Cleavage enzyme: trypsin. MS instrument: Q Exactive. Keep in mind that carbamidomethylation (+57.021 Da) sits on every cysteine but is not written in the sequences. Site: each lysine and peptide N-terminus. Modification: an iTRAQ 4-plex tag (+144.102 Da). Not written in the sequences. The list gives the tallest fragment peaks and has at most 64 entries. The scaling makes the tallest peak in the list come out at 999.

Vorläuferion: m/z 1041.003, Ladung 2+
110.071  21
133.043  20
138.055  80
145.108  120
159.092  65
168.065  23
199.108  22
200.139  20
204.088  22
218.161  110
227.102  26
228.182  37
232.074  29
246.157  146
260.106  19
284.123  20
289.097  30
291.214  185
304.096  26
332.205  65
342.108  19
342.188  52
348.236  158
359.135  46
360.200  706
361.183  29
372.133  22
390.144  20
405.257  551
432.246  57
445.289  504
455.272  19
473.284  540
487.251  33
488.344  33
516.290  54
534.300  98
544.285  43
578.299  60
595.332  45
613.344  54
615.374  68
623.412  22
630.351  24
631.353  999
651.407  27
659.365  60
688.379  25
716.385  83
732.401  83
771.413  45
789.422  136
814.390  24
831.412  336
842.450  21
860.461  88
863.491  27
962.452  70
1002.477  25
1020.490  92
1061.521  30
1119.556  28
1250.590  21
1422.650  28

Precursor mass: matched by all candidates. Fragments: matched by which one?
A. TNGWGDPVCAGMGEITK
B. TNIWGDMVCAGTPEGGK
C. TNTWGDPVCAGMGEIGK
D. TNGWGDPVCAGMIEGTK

Answer: B (TNIWGDMVCAGTPEGGK). Matching the b and y ions to the spectrum gives 3 for A, 20 for B, 4 for C and 3 for D.

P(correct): 99%
Ion assignments:
m/z 291.214: y1
m/z 348.236: y2
m/z 405.257: y3
m/z 534.300: y4
m/z 631.353: y5
m/z 732.401: y6
m/z 789.422: y7
m/z 860.461: y8
m/z 1020.490: y9
m/z 1119.556: y10
m/z 1250.590: y11
m/z 1422.650: y13
m/z 246.157: b1
m/z 360.200: b2
m/z 473.284: b3
m/z 659.365: b4
m/z 716.385: b5
m/z 831.412: b6
m/z 962.452: b7
m/z 1061.521: b8
m/z 516.290: y4-18
m/z 613.344: y5-18
m/z 771.413: y7-18
m/z 842.450: y8-18
m/z 1002.477: y9-18
m/z 342.188: b2-18
m/z 455.272: b3-18
m/z 814.390: b6-17
m/z 218.161: a1
m/z 332.205: a2
m/z 445.289: a3
m/z 199.108: int(TP)
m/z 227.102: int(PE)
m/z 232.074: int(CA)
m/z 260.106: int(VC)
m/z 284.123: int(PEG)
m/z 289.097: int(CAG)
m/z 304.096: int(GDM)
m/z 359.135: int(WGD)
m/z 390.144: int(CAGT)
m/z 133.043: C(cam) immonium
m/z 159.092: W immonium
m/z 145.108: intact tag